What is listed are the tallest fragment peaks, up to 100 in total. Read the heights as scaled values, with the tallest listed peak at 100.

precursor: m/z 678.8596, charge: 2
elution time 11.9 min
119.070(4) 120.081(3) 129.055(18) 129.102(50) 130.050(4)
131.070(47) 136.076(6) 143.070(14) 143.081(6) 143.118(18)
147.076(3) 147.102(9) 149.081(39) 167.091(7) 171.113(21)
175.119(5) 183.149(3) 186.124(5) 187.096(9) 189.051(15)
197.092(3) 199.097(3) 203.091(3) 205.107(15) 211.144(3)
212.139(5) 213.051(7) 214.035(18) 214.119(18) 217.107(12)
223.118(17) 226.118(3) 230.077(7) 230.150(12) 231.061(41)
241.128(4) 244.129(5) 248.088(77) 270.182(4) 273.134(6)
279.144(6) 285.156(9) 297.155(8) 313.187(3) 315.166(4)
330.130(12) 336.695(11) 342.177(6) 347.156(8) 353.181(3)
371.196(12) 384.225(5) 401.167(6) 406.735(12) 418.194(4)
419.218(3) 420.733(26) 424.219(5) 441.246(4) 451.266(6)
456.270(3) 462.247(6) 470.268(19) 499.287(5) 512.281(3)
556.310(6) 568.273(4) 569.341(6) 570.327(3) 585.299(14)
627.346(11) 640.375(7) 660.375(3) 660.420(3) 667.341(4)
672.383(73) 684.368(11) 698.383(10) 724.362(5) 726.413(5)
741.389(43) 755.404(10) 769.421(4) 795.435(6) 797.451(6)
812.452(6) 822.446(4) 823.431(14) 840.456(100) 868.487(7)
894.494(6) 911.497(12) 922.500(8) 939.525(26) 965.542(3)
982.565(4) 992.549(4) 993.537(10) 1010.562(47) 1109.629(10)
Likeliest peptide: AAIDKGANVVAVND
P(correct): 99%
Mods: none
Calculated monoisotopic mass: 1355.7045 Da
Mass error: +0.1 ppm
Matched intensity: 50%
Cleavages seen: 10 of 13
Protein: Glyceraldehyde-3-phosphate dehydrogenase 2 (Gapdh2, P07487)
Neutral mass: 1355.705 Da
Marked peaks: 248.088 (y2), 347.156 (y3), 418.194 (y4), 143.081 (b2), 371.196 (b4), 499.287 (b5), 556.310 (b6), 627.346 (b7), 741.389 (b8), 840.456 (b9), 420.733 (b9++), 939.525 (b10), 470.268 (b10++), 1010.562 (b11), 1109.629 (b12), 230.077 (y2-H2O), 231.061 (y2-NH3), 330.130 (y3-NH3), 401.167 (y4-NH3), 353.181 (b4-H2O), 724.362 (b8-NH3), 822.446 (b9-H2O), 823.431 (b9-NH3), 922.500 (b10-NH3), 992.549 (b11-H2O), 993.537 (b11-NH3), 982.565 (a11), 143.118 (int(VA-CO)), 171.113 (int(VA)), 186.124 (int(KG)), 214.119 (int(NV)), 244.129 (int(DK)), 270.182 (int(VVA)), 285.156 (int(ANV)), 313.187 (int(NVV)), 342.177 (int(GANV)), 384.225 (int(ANVV))

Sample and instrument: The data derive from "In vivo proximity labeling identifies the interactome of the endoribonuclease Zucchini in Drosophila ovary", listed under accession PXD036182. The sample comes from Drosophila melanogaster. Recorded for this sample: material: ovary; genotype: transgenic Zucchini-TurboID; treatment: bait: Zucchini-TurboID; extract: streptavidin-enriched biotinylated peptides. Digestion enzyme: trypsin. The spectra come from Orbitrap Eclipse, and fragmentation was by HCD.